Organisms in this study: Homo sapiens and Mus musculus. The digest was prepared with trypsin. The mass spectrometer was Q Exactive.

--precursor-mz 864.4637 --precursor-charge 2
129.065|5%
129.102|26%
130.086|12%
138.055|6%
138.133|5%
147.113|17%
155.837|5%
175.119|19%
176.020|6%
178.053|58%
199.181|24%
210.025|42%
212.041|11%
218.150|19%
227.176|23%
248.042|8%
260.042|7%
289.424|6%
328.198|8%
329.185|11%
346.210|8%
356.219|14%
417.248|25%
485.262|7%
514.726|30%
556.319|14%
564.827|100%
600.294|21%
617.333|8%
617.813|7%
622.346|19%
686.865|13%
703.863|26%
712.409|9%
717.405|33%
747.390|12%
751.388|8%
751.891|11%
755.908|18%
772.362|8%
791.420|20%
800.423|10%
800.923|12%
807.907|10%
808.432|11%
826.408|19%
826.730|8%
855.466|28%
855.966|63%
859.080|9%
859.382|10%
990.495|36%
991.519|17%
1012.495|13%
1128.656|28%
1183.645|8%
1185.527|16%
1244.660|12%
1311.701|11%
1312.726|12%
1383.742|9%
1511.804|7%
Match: ILEEN(deam)NRKIAEAQAK (0.99)
Mods: deamidation on N5 | Elemental formula: C73H126N22O26 | Mass error: -4.9 ppm | Explained intensity: 54% | Bonds covered: 9 of 14 | Residues whose order the peaks leave open: N6-I9, A10-E11
Peak annotations:
564.827  y10++
855.966  prec-NH3++
855.466  prec-H2O++
1128.656  y10
129.102  y1-H2O
417.248  y4
199.181  a2
227.176  b2
600.294  b5
791.420  b14++
218.150  y2
622.346  y11++
755.908  b13++
147.113  y1
556.319  b9++
356.219  b3
686.865  y12++
747.390  b13-NH3++
130.086  y1-NH3
1311.701  b11
751.891  y13++ isotope
329.185  y3-NH3
712.409  y7-H2O
751.388  y13++
346.210  y3
617.333  y6
328.198  y3-H2O
485.262  b4